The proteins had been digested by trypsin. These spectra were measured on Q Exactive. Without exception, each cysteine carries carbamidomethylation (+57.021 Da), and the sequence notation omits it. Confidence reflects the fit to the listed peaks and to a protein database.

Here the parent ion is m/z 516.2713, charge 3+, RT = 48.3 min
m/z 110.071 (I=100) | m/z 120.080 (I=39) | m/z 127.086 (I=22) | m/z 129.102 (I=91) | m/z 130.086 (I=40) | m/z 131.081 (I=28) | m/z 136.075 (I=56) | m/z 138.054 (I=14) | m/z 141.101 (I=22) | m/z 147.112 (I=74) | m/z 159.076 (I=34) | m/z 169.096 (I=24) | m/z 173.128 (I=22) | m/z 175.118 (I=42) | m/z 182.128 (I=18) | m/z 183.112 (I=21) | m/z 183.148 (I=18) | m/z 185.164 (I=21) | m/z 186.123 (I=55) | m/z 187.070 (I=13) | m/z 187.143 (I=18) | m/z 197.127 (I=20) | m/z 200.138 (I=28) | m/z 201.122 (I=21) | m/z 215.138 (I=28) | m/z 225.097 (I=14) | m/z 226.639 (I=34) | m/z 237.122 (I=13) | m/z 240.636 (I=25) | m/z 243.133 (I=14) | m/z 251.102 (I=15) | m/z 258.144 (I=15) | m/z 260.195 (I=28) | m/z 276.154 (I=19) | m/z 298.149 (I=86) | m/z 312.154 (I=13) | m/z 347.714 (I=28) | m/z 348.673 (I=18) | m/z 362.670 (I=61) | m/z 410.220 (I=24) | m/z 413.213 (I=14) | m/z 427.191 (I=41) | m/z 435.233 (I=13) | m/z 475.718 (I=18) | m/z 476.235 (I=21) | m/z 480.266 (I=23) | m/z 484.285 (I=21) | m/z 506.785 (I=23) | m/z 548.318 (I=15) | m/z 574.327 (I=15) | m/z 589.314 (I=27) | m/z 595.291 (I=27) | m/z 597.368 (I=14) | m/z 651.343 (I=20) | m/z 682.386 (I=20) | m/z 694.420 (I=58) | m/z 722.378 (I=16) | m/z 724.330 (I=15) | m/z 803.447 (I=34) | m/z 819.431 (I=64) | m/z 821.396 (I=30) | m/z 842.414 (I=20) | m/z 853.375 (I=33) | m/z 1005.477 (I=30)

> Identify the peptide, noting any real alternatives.
1) SRVHDEEPLSHLK (prob. 99%)

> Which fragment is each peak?
110.07 = Imm-H, 129.10 = y1-H2O, 130.09 = y1-NH3, 147.11 = y1, 240.64 = b4²⁺, 260.20 = y2, 298.15 = b5²⁺, 347.71 = y6²⁺, 362.67 = b6²⁺, 427.19 = b7²⁺, 435.23 = PLSH internal, 475.72 = b8²⁺, 480.27 = b4, 484.29 = y4, 548.32 = PLSHL internal, 595.29 = b5, 597.37 = y5, 694.42 = y6, 724.33 = b6, 853.38 = b7
Looks chimeric with: ASGETVYCGLVHEK (3+, m/z 517.25): 159.08 = b2, 276.15 = y2, 413.21 = y3, 682.39 = y6, 842.41 = y7, 1005.48 = y8